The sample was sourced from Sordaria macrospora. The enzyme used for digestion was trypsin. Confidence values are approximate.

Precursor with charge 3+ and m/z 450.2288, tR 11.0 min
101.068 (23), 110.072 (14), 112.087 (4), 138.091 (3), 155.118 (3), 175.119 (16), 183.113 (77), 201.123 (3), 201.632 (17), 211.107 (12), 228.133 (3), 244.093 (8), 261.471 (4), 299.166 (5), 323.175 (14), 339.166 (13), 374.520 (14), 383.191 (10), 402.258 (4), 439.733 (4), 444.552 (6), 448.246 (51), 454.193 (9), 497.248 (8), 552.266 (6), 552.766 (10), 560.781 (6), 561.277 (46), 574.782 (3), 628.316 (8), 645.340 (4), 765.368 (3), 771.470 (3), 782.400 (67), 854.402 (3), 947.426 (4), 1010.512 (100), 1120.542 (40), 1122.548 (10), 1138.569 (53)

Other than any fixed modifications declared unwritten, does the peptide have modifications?
Yes. Reportable: cyclisation to pyroglutamate on the N-terminus.

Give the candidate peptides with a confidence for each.
(-17.03)-QVQDIHNEARR
How sure: 0.99

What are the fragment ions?
110.072 = H immonium | 112.087 = R-NH3 immonium | 175.119 = y1 | 183.113 = a2 | 201.632 = y3²⁺ | 211.107 = b2 | 228.133 = internal-VQ | 244.093 = internal-QD | 323.175 = y5²⁺ | 339.166 = b3 | 383.191 = y6-NH3²⁺ | 402.258 = y3 | 439.733 = y7-NH3²⁺ | 444.552 = precursor-NH3³⁺ | 448.246 = y7²⁺ | 454.193 = b4 | 497.248 = y8-NH3²⁺ | 560.781 = y9-H2O²⁺ | 561.277 = y9-NH3²⁺ | 628.316 = y5-NH3 | 645.340 = y5 | 765.368 = y6-NH3 | 782.400 = y6 | 947.426 = b8 | 1010.512 = y8 | 1138.569 = y9

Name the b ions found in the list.
b2, b3, b4 and b8.

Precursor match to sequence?
The expected m/z is 450.2287, making the error +0.2 ppm.

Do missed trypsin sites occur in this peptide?
1, namely after R10.

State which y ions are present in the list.
y1, y3, y5, y6, y7, y8 and y9.